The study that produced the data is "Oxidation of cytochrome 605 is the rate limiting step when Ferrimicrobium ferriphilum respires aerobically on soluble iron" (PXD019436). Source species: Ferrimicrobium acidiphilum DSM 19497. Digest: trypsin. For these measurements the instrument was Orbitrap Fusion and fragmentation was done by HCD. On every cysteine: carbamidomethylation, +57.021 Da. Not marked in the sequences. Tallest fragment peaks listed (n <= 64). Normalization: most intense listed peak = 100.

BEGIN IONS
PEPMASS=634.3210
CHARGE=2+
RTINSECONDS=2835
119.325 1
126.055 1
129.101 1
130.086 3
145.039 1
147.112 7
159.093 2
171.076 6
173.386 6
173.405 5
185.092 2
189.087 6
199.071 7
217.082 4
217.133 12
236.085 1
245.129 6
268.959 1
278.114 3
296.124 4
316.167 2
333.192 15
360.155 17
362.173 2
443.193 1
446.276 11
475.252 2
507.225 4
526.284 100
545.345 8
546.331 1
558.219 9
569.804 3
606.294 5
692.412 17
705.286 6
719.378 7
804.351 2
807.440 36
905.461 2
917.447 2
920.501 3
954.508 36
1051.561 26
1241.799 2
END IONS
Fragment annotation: y1 +K (147.11), y2 +W (333.19), y3 +L (446.28), y4 +V (545.35), y5 +F (692.41), y6 +D (807.44), y7 +F (954.51), y8 +P (1051.56), y8++ (526.28), y9++ +S (569.80), b2 +ES (217.08), y1-H2O (129.10), y1-NH3 (130.09), y2-NH3 (316.17), b2-H2O (199.07), b3-H2O (296.12), b4-H2O (443.19), b5-H2O (558.22), b6-H2O (705.29), b7-H2O (804.35), b8-H2O (917.45), a2 (189.09), SP internal (185.09), PF-CO internal (217.13), PF internal (245.13), PFD internal (360.16), DFV internal (362.17), DFVL internal (475.25), PFDF internal (507.23), PFDFV internal (606.29), PFDFVL internal (719.38), imm(W) (159.09)
Ranking:
#1 ESPFDFVLWK (99%)
Chemical formula: C63H86N12O16; Theoretical neutral mass: 1266.6285 Da; Share of listed intensity explained: 92%; Neutral mass: 1266.627 Da